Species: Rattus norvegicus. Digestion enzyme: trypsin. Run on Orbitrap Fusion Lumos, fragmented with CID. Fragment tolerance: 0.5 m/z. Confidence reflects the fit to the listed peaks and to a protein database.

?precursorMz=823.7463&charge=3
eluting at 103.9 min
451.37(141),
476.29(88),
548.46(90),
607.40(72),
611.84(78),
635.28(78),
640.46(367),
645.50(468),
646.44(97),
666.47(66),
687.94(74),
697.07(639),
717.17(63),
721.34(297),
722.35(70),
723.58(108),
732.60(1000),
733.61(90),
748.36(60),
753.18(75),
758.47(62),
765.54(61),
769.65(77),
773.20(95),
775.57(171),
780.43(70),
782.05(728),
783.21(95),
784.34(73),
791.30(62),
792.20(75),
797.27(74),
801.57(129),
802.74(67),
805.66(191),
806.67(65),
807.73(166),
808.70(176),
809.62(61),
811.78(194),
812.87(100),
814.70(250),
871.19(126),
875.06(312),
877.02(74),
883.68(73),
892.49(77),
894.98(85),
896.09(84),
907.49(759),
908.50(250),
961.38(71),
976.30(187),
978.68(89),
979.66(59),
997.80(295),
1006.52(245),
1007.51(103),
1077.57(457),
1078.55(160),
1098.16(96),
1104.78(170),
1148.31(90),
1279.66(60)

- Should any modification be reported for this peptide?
  Yes. The peptide carries the following: a TMTpro tag on the N-terminus and carbamidomethylation on C5.

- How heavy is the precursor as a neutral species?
  Computed: 2468.217 Da. Method: (m/z − 1.00728) × 3.

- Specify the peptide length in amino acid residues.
  Number of residues: 20.

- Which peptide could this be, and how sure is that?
  (+304.21)-QLVSC(+57.02)SADGGIAVWNMDVSR
Conf.: 99%
Not ruled out: none close

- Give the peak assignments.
  y4 = 476.29, y5 = 607.40, b10++ = 640.46, b3 = 645.50, b3 iso1 = 646.44, b11-H2O++ = 687.94, b11++ = 697.07, y6 = 721.34, y6 iso1 = 722.35, b12-H2O++ = 723.58, b12++ or b4 = 732.60, b13-H2O++ = 773.20, y15-H2O++ = 780.43, b13++ = 782.05, b14++ = 875.06, b5 = 892.49, y7 = 907.49, y7 iso1 = 908.50, b16++ = 997.80, y8 = 1006.52, y8 iso1 = 1007.51, y9 = 1077.57, y9 iso1 = 1078.55, b18++ = 1104.78, b19++ = 1148.31, b10 = 1279.66

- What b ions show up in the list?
  b3, b5, b10, b11, b13, b14, b16, b18 and b19.

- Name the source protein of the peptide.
  WD repeat and FYVE domain-containing protein 1 (Wdfy1, A0A0G2K3L8), residues 256 to 275.

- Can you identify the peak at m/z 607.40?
  The signal at m/z 607.40 is annotated y5: the last 5 residues (MDVSR), charge 1+.

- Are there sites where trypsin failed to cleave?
  None were missed.